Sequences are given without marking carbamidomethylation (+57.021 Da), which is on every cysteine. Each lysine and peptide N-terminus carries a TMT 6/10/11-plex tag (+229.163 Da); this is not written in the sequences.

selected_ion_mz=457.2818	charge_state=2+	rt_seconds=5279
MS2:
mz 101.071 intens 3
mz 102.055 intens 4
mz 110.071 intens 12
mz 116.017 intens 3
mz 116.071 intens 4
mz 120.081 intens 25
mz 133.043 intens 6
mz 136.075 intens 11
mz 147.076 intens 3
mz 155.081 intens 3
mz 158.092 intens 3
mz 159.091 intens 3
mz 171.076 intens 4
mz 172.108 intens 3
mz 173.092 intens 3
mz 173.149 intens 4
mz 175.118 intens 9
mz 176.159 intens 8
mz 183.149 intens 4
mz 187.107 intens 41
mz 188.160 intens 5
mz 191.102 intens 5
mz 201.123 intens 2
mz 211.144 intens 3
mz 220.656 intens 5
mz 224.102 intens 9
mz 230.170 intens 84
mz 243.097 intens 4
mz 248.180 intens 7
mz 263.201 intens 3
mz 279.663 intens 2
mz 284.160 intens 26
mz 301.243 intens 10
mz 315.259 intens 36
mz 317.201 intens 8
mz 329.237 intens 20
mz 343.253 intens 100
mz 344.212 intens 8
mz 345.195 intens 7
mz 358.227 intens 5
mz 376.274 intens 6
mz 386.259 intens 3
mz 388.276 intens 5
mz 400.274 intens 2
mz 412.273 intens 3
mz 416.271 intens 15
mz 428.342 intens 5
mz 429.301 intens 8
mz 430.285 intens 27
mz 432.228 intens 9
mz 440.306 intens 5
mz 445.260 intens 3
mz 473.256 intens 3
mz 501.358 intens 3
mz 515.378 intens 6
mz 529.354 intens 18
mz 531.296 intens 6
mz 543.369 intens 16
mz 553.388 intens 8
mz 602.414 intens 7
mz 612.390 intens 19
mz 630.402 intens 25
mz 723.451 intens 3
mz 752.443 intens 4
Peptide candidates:
1. LSLSPPA, 90%
Share of listed intensity explained: 54%
Bond coverage: 5 of 6
Observed mass: 912.549 Da
Residues whose order the peaks leave open: P6-A7
Peak annotations: 187.107 = y2 +PA; 284.160 = y3 +P; 343.253 = b1 +L; 430.285 = b2 +S; 543.369 = b3 +L; 630.402 = b4 +S; 412.273 = b2-H2O; 612.390 = b4-H2O; 315.259 = a1; 515.378 = a3; 201.123 = SL internal; 230.170 = intact tag

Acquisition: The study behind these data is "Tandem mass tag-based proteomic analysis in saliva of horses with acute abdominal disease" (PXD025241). The sample analysed here came from Equus caballus. The sample: material: saliva; mixed conditions: acute abdominal disease and healthy horses with pooled internal standard. The peptides result from digestion with trypsin. The peptides were measured on Q Exactive Plus.